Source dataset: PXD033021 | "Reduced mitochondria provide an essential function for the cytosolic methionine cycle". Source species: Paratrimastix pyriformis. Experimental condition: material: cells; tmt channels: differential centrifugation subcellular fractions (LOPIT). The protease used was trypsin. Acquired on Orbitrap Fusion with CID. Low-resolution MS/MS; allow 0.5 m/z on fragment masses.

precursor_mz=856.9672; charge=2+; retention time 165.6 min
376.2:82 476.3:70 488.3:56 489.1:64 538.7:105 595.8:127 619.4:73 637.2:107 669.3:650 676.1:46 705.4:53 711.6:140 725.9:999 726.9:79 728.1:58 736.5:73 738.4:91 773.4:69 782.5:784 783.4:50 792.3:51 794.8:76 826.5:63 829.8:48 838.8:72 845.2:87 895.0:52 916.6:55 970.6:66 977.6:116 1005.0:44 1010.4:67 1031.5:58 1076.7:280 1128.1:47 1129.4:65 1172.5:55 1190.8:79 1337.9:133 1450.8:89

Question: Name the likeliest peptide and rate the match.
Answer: {"[TMT6plex]-FVTQSGQVGGFILM": "high"}

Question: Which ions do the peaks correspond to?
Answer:
b8: 1076.7
b11: 1337.9
b7: 977.6
y6: 637.2
b12: 1450.8
y3: 376.2
b10: 1190.8
y6-H2O: 619.4
y7: 736.5
b2: 476.3
b4: 705.4
b5: 792.3

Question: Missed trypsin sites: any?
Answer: None.